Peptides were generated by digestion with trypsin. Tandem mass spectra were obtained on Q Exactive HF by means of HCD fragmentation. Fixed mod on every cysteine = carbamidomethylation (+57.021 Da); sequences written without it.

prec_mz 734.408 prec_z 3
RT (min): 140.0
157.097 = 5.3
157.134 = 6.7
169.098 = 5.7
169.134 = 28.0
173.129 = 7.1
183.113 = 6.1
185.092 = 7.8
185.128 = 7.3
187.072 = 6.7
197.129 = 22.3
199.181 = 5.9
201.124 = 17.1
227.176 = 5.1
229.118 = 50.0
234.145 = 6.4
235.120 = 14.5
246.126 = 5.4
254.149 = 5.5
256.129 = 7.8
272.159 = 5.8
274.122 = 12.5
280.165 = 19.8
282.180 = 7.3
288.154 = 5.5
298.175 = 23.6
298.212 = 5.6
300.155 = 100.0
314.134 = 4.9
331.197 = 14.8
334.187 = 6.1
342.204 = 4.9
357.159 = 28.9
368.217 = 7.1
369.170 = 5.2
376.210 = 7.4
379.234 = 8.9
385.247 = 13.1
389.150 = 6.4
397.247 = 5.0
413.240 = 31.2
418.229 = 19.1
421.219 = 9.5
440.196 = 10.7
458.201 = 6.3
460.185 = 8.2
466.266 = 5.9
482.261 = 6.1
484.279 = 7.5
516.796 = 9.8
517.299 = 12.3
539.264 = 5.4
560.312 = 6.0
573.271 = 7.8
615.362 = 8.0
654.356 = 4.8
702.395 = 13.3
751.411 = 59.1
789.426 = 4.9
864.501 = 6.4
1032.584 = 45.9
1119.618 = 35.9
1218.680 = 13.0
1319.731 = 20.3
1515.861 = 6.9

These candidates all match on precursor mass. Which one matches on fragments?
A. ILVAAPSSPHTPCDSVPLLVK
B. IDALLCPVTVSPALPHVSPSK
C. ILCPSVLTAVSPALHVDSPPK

B - IDALLCPVTVSPALPHVSPSK.

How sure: 0.99
Ion assignments: 234.145 = y2 | 331.197 = y3 | 418.229 = y4 | 517.299 = y5 | 654.356 = y6 | 751.411 = y7 | 376.210 = y7++ | 864.501 = y8 | 1032.584 = y10 | 516.796 = y10++ | 1119.618 = y11 | 560.312 = y11++ | 1218.680 = y12 | 1319.731 = y13 | 1515.861 = y15 | 229.118 = b2 | 300.155 = b3 | 413.240 = b4 | 157.097 = y3-H2O++ | 201.124 = a2 | 272.159 = a3 | 385.247 = a4 | 157.134 = internal AL-CO | 169.098 = internal PA | 169.134 = internal PV-CO | 185.092 = internal SP | 185.128 = internal AL | 187.072 = internal DA | 197.129 = internal PV | 199.181 = internal LL-CO | 227.176 = internal LL | 235.120 = internal PH | 246.126 = internal LC-CO | 256.129 = internal SPA | 274.122 = internal LC | 280.165 = internal PVT-H2O | 282.180 = internal PAL | 288.154 = internal TVS | 298.175 = internal PVT | 298.212 = internal ALL | 334.187 = internal PHV | 357.159 = internal CPV | 379.234 = internal PALP | 397.247 = internal PVTV | 421.219 = internal PHVS | 484.279 = internal PVTVS | 615.362 = internal PALPHV